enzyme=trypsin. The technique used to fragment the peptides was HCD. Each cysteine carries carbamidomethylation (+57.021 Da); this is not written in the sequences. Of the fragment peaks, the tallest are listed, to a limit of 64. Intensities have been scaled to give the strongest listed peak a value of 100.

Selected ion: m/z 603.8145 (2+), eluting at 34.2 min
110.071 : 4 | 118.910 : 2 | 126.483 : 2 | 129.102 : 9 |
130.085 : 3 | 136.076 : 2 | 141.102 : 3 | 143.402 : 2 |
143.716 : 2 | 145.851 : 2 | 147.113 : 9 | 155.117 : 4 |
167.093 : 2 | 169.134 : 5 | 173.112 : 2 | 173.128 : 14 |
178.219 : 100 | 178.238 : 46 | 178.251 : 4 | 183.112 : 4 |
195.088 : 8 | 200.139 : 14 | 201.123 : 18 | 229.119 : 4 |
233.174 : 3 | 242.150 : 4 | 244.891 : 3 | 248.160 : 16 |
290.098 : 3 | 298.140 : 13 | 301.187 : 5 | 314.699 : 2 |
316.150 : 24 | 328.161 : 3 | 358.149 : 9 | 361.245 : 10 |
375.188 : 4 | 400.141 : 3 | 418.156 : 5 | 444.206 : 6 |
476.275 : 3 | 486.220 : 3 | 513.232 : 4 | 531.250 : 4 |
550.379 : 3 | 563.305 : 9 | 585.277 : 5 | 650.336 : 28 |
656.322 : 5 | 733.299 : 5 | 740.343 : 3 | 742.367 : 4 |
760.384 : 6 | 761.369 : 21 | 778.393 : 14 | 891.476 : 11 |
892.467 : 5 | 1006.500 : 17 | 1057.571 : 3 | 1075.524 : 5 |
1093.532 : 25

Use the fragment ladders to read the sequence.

The precursor, m/z 603.8145 with charge state 2+, has neutral mass 1205.614 Da.

Here is the y series, read from the C-terminus and starting from water plus a proton (19.018):
y1 147.113: +128.095 = K
y2 248.160: +101.047 = T
y3 361.245: +113.085 = L/I
y4 476.275: +115.030 = D
y5 563.305: +87.030 = S
y6 650.336: +87.031 = S
y7 778.393: +128.057 = Q
y8 891.476: +113.083 = L/I
y9 1006.500: +115.024 = D
y10 1093.532: +87.032 = S
Interval from the last y ion to the full peptide (MH+): 113.09 = L/I

Here is the b series, read from the N-terminus and starting from a proton (1.007):
b2 201.123: +200.116 = possibly L/I + S, or T + V
b3 316.150: +115.027 = D

This spectrum was matched to ISDLQSSDITK, which has a computed mass of 1205.614 Da. These steps cannot tell L from I.

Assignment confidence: secure, 99%
Annotation: [(129.102, "y1-H2O"), (130.085, "y1-NH3"), (147.113, "y1"), (173.128, "a2"), (183.112, "b2-H2O"), (201.123, "b2"), (229.119, "internal-DL"), (242.150, "internal-LQ"), (248.160, "y2"), (290.098, "internal-SSD"), (298.140, "b3-H2O"), (316.150, "b3"), (361.245, "y3"), (418.156, "internal-QSSD"), (444.206, "internal-SDLQ"), (476.275, "y4"), (563.305, "y5"), (650.336, "y6"), (760.384, "y7-H2O"), (761.369, "y7-NH3"), (778.393, "y7"), (891.476, "y8"), (1006.500, "y9"), (1075.524, "y10-H2O"), (1093.532, "y10")]